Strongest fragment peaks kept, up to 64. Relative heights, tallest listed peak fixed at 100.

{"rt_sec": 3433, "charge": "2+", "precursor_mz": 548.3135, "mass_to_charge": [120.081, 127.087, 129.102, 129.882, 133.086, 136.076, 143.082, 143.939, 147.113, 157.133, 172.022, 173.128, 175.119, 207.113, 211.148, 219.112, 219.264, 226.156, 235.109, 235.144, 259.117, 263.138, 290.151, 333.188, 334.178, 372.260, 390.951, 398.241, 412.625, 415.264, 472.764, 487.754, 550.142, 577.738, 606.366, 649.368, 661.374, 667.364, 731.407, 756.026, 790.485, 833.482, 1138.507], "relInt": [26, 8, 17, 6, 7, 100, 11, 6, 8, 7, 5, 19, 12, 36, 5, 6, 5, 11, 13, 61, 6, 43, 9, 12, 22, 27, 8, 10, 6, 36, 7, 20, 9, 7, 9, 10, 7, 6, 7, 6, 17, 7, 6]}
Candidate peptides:
1) VYAISFPK[+43.0058]K (strong, 90%)
Modifications: carbamylation on K8
Formula: C53H82N12O13
Monoisotopic mass: 1094.6124 Da
Share of listed intensity explained: 58%
Bond coverage: 5 of 8
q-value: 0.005
Species: Salpingoeca rosetta
Measured neutral mass: 1094.612 Da
Residues the ladder does not order: V1-Y2, S5-F6, P7-K8
Marked peaks: 147.11 is y1+, 415.26 is y3+, 649.37 is y5+, 833.48 is y7+, 263.14 is b2+, 334.18 is b3+, 129.10 is y1-H2O+, 398.24 is y3-NH3+, 235.14 is a2+, 207.11 is YA-CO internal, 235.11 is YA internal, 120.08 is immonium F, 136.08 is immonium Y

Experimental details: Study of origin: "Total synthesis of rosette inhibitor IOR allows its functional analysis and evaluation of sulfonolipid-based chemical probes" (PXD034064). The digest was prepared with trypsin.